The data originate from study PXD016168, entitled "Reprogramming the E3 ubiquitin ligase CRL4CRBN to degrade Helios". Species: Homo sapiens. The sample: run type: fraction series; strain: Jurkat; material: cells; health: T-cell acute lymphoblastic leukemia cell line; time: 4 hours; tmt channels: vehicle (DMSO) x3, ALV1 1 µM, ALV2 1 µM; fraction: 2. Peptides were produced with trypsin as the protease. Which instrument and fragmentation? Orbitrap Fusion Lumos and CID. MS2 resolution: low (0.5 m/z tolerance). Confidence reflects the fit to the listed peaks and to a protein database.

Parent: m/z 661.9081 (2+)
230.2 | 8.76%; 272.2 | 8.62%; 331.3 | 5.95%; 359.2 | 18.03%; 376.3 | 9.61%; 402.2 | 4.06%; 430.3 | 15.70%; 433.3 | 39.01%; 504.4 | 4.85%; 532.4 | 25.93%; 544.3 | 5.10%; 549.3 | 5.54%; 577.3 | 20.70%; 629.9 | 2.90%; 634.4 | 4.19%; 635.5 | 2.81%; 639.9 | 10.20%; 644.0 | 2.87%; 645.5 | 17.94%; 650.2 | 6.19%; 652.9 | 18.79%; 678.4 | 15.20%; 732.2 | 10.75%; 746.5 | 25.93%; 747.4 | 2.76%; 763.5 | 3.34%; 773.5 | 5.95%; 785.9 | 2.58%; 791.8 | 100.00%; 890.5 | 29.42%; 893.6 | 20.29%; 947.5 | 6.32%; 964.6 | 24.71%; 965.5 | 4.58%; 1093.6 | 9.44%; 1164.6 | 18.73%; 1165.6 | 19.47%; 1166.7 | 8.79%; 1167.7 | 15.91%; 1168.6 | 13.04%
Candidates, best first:
1) [+229.1629]-EAFTLVGK[+229.1629] - 99%
Calculated mass: 1321.8011 Da
Mass error: +0.4 ppm
Source protein: RING finger protein 37 (UBOX5, O94941)
Protein positions: 113-120
Residues the ladder does not order: none
Peak identities:
230.2 | 8.76% none; 272.2 | 8.62% none; 331.3 | 5.95% a1; 359.2 | 18.03% b1; 376.3 | 9.61% y1; 402.2 | 4.06% a2; 430.3 | 15.70% b2; 433.3 | 39.01% y2; 504.4 | 4.85% none; 532.4 | 25.93% y3; 544.3 | 5.10% none; 549.3 | 5.54% a3; 577.3 | 20.70% b3; 629.9 | 2.90% none; 634.4 | 4.19% none; 635.5 | 2.81% none; 639.9 | 10.20% none; 644.0 | 2.87% none; 645.5 | 17.94% y4; 650.2 | 6.19% none; 652.9 | 18.79% parent-H2O²⁺; 678.4 | 15.20% b4; 732.2 | 10.75% none; 746.5 | 25.93% y5; 747.4 | 2.76% y5 13C; 763.5 | 3.34% a5; 773.5 | 5.95% b5-H2O; 785.9 | 2.58% none; 791.8 | 100.00% none; 890.5 | 29.42% b6; 893.6 | 20.29% y6; 947.5 | 6.32% b7; 964.6 | 24.71% y7; 965.5 | 4.58% y7 13C; 1093.6 | 9.44% none; 1164.6 | 18.73% none; 1165.6 | 19.47% none; 1166.7 | 8.79% none; 1167.7 | 15.91% none; 1168.6 | 13.04% none